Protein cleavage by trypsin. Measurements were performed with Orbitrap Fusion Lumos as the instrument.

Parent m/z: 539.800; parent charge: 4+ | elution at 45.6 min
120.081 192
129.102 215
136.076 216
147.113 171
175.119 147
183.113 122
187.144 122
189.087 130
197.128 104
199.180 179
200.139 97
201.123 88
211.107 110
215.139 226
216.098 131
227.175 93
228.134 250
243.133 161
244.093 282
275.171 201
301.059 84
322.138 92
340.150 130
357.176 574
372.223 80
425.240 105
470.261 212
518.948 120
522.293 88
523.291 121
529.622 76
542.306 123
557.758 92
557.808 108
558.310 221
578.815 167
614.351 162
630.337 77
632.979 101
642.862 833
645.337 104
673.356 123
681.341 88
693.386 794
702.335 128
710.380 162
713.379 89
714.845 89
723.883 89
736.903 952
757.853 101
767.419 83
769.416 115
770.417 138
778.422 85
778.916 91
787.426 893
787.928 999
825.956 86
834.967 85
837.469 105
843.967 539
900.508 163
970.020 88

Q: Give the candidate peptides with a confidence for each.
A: INELLTSTGLAPFRDRPAGK
Assignment confidence: confident, 98%

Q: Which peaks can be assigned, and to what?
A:
mz,ion
120.081,immonium F
129.102,y1-18
147.113,y1
187.144,int LT-28
189.087,int TS
197.128,int LT-18
199.180,int LL-28
200.139,a2
211.107,b2-17
215.139,int LT
216.098,int NE-28
227.175,int LL
228.134,b2
243.133,int EL
244.093,int NE
275.171,y3
340.150,b3-17
357.176,b3
372.223,y4
470.261,b4
522.293,y9^2+
557.808,y10^2+
614.351,y11^2+
642.862,y12^2+
693.386,y13^2+
736.903,y14^2+
778.422,y15-18^2+
778.916,y15-17^2+
787.426,y15^2+
787.928,y15^2+ isotope
834.967,y16-18^2+
843.967,y16^2+
900.508,y17^2+

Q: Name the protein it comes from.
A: Ribosome-associated ATPase (rbbA, P37624), residues 128 to 147.

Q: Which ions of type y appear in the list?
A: y1, y3, y4, y9, y10, y11, y12, y13, y14, y15, y16 and y17.